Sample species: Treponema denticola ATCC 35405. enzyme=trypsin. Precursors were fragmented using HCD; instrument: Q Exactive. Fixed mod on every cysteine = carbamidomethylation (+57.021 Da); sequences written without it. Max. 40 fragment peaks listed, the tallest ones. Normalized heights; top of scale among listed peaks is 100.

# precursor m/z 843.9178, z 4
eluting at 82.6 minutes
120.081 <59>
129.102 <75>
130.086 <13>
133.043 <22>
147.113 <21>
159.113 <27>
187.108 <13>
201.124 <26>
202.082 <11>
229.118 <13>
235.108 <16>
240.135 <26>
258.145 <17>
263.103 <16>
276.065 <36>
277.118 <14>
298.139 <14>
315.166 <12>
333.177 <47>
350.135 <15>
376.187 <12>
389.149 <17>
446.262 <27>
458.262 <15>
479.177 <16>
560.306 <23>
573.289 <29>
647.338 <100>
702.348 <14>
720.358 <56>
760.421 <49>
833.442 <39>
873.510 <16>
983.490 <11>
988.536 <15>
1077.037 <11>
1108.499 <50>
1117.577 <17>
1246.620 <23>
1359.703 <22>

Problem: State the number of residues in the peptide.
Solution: Residue count: 29.

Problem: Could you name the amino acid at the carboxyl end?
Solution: K = lysine.

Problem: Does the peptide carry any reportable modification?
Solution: No modification to report.

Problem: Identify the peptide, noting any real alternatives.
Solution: KTDIDFLCDLSVSDFEKLEEDLISNLGEK
Certainty: 99%
Next best: none

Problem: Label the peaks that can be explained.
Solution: 147.113 = y1 +K; 333.177 = y3 +GE; 446.262 = y4 +L; 560.306 = y5 +N; 647.338 = y6 +S; 760.421 = y7 +I; 873.510 = y8 +L; 988.536 = y9 +D; 1117.577 = y10 +E; 1246.620 = y11 +E; 1359.703 = y12 +L; 983.490 = y17 2+; 458.262 = b4; 573.289 = b5 +D; 720.358 = b6 +F; 833.442 = b7 +L; 1108.499 = b9 +CD; 129.102 = y1-H2O; 130.086 = y1-NH3; 258.145 = y2-H2O; 315.166 = y3-H2O; 702.348 = b6-H2O; 159.113 = internal-SV-CO; 187.108 = internal-SV; 201.124 = internal-LS; 202.082 = internal-SN; 229.118 = internal-DI; 235.108 = internal-DF-CO; 263.103 = internal-DF; 276.065 = internal-CD; 277.118 = internal-FE; 350.135 = internal-SDF; 376.187 = internal-IDF; 389.149 = internal-LCD; 479.177 = internal-SDFE; 120.081 = Imm-F; 133.043 = Imm-C(cam)

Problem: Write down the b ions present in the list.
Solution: b4, b5, b6, b7 and b9.

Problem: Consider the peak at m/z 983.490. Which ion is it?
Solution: The peak at m/z 983.490 belongs to y17 2+, i.e. the last 17 residues (SDFEKLEEDLISNLGEK), charge 2+.

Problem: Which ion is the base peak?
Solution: What appears at m/z 647.338 is y6, namely the last 6 residues (SNLGEK), charge 1+.